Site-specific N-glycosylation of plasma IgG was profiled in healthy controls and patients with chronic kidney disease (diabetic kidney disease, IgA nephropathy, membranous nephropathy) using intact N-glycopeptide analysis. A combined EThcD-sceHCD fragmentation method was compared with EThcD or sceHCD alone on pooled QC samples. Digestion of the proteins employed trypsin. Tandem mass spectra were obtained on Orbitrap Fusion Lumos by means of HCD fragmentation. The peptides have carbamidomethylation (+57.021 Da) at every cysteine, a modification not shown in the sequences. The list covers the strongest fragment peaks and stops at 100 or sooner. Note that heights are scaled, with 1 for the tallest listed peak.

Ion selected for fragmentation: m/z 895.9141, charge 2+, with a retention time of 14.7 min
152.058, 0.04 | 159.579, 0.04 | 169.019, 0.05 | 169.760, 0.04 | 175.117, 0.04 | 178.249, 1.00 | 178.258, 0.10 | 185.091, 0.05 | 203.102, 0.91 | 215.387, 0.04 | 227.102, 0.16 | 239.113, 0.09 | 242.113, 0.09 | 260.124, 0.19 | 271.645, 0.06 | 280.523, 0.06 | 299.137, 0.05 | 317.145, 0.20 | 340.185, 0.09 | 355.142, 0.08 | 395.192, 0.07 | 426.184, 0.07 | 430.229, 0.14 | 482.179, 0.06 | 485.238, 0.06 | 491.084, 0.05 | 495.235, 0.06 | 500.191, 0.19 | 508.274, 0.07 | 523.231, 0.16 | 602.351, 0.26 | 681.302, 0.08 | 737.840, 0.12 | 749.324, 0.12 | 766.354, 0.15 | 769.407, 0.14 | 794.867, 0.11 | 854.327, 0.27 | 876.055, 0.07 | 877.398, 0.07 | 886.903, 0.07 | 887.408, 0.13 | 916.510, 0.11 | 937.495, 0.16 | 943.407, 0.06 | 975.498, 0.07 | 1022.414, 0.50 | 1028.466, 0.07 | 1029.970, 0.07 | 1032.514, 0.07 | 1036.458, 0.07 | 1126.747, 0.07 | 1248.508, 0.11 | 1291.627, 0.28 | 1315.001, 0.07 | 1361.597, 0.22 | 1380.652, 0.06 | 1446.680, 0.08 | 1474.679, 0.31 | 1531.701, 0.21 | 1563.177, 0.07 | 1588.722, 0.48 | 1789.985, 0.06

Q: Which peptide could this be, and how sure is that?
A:
- THTCPPCPAPELLGGPS (near certain, 99%)

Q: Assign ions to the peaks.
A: 185.091 y2-H2O, 203.102 y2, 227.102 PE internal, 239.113 b2, 242.113 y3-H2O, 260.124 y3, 299.137 y4-H2O, 317.145 y4, 340.185 PEL internal, 355.142 CPP internal, 395.192 PAPE internal, 430.229 y5, 482.179 b4-H2O, 500.191 b4, 508.274 PAPEL internal, 523.231 PPCPA internal, 681.302 b12++, 737.840 b13++, 766.354 b14++, 769.407 y8, 794.867 b15++, 854.327 b7, 886.903 p-H2O++, 887.408 p-H2O++ isotope, 937.495 y10, 1022.414 b9, 1248.508 b11, 1291.627 y13, 1361.597 b12, 1446.680 a13, 1474.679 b13, 1531.701 b14, 1588.722 b15

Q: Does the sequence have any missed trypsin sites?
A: No site was missed.

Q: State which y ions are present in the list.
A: y2, y3, y4, y5, y8, y10 and y13.

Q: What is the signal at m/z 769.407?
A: That's y8 at m/z 769.407, in other words the last 8 residues (PELLGGPS), charge 1+.

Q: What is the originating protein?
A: Immunoglobulin gamma-1 heavy chain (P0DOX5), residues 225 to 241; number of other genes with the same peptide: 1.